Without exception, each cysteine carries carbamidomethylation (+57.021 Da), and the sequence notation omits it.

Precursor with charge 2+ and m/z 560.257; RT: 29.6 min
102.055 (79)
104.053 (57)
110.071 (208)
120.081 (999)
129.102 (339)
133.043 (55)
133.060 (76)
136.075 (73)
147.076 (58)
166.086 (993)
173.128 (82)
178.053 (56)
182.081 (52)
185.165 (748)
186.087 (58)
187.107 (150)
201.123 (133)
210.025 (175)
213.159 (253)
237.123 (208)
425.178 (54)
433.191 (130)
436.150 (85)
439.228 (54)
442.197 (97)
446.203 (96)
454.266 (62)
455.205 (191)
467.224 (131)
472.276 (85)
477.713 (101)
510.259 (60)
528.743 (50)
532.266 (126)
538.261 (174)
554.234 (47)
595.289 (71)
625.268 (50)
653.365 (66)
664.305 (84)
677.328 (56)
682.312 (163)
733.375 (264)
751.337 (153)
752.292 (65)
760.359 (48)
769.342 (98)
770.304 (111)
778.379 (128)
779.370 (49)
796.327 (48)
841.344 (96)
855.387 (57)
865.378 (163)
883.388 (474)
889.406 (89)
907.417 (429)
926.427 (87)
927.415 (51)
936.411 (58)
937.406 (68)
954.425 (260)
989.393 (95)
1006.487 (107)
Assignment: LSEHAGSSNAF (confidence 0.99)
Share of listed intensity explained: 53% | Bond coverage: 7 of 10 | Species: Homo sapiens | Precursor neutral mass: 1118.499 Da
Fragment assignments: 166.086 (y(1)) | 237.123 (y(2)) | 201.123 (b(2)) | 467.224 (b(4)) | 538.261 (b(5)) | 682.312 (b(7)) | 769.342 (b(8)) | 883.388 (b(9)) | 442.197 (b(9)^2) | 954.425 (b(10)) | 477.713 (b(10)^2) | 989.393 (y(10)-17) | 664.305 (b(7)-18) | 751.337 (b(8)-18) | 865.378 (b(9)-18) | 433.191 (b(9)-18^2) | 936.411 (b(10)-18) | 937.406 (b(10)-17) | 173.128 (a(2)) | 439.228 (a(4)) | 926.427 (a(10)) | 186.087 (int(NA)) | 425.178 (int(SEHA)) | 102.055 (Imm-E) | 110.071 (Imm-H) | 120.081 (Imm-F)

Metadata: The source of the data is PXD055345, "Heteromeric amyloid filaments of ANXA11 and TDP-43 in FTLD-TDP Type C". Source organism: Homo sapiens. Experimental condition: material: prefrontal cortex, sarkosyl-insoluble filament extract; clinical group: FTLD-TDP type C; extract: sarkosyl-insoluble, chymotrypsin digest; fraction: 1. The enzyme used for digestion was chymotrypsin. For these measurements the instrument was Q Exactive Plus and fragmentation was done by HCD.